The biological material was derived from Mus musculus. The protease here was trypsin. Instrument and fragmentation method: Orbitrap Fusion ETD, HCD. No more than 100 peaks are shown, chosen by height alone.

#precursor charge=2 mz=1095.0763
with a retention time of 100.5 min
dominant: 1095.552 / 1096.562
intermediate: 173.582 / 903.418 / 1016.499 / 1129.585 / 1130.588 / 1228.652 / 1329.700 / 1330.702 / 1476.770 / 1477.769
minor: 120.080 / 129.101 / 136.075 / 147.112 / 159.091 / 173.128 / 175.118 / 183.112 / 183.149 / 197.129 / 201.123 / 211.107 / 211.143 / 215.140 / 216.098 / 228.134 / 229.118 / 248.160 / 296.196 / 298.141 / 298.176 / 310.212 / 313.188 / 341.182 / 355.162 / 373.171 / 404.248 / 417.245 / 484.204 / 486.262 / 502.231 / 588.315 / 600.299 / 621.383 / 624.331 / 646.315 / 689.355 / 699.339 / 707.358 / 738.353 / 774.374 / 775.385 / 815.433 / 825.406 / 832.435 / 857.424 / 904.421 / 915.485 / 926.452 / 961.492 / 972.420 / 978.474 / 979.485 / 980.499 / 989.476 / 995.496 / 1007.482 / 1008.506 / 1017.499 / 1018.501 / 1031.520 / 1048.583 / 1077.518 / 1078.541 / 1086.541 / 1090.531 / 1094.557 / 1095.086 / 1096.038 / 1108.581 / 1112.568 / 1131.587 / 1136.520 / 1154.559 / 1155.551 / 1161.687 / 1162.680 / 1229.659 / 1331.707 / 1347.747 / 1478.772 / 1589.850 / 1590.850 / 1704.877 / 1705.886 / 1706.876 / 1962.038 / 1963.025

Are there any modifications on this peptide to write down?
No modifications to list.

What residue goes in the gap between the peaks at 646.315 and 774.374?
Subtraction gives 128.059, which matches the residue mass of glutamine (Q) (128.059).

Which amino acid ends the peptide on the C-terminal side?
R, that is, arginine.

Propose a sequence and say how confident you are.
VQSGLDLFTVLLEQNDLER - 99%

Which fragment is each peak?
[(175.118, "y1"), (417.245, "y3"), (646.315, "y5"), (774.374, "y6"), (903.418, "y7"), (1016.499, "y8"), (1129.585, "y9"), (1228.652, "y10"), (1329.700, "y11"), (1476.770, "y12"), (1589.850, "y13"), (1704.877, "y14"), (228.134, "b2"), (600.299, "b6"), (961.492, "b9"), (1112.568, "y9-NH3"), (211.107, "b2-NH3"), (298.141, "b3-NH3"), (355.162, "b4-NH3"), (173.128, "internal TV-CO"), (183.112, "internal TV-H2O"), (201.123, "internal TV"), (216.098, "internal QS"), (229.118, "internal LD"), (373.171, "internal SGLD"), (120.080, "immonium F"), (775.385, "y6 isotope"), (904.421, "y7 isotope"), (1017.499, "y8 isotope"), (1018.501, "y8 2nd isotope"), (1130.588, "y9 isotope"), (1131.587, "y9 2nd isotope"), (1229.659, "y10 isotope"), (1330.702, "y11 isotope"), (1331.707, "y11 2nd isotope"), (1477.769, "y12 isotope"), (1478.772, "y12 2nd isotope"), (1590.850, "y13 isotope"), (1705.886, "y14 isotope"), (1706.876, "y14 2nd isotope")]

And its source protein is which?
FAS-associated death domain protein (Fadd, Q61160), residues 39 to 57.

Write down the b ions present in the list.
b2, b6 and b9.

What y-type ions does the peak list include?
y1, y3, y5, y6, y7, y8, y9, y10, y11, y12, y13 and y14.

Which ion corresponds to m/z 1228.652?
m/z 1228.652 is identified as y10, representing the last 10 residues (VLLEQNDLER), charge 1+.